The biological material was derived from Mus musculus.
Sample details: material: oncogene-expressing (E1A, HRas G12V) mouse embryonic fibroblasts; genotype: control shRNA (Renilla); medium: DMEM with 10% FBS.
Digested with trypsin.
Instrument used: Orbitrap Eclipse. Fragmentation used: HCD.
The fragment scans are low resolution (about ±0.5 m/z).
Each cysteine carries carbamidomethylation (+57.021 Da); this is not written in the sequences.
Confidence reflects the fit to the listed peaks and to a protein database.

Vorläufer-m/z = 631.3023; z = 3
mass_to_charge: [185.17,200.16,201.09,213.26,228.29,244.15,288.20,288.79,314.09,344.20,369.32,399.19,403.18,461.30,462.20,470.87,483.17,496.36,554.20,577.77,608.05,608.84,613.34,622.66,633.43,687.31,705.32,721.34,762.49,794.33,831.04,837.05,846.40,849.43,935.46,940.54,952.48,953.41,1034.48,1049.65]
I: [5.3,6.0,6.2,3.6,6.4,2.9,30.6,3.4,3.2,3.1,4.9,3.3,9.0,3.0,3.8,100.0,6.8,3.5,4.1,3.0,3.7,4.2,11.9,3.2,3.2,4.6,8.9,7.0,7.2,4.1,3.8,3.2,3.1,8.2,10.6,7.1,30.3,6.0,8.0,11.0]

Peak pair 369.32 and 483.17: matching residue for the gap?
Spacing 113.85 -> asparagine (N), residue mass 114.04.

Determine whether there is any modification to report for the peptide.
No.

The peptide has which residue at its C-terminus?
K, lysine.

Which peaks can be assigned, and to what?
[(461.30, "y3"), (687.31, "y5"), (344.20, "y5++"), (940.54, "y7"), (577.77, "y9++"), (705.32, "y12++"), (762.49, "y13++"), (831.04, "y14++"), (369.32, "b3"), (185.17, "b3++"), (483.17, "b4"), (952.48, "b9"), (1049.65, "b10"), (721.34, "b7-NH3"), (935.46, "b9-NH3"), (470.87, "y12+++ or y7++"), (953.41, "b9 isotope")]

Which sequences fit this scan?
CAHNPTGVDPRPEQWK
Confidence in the match: 0.99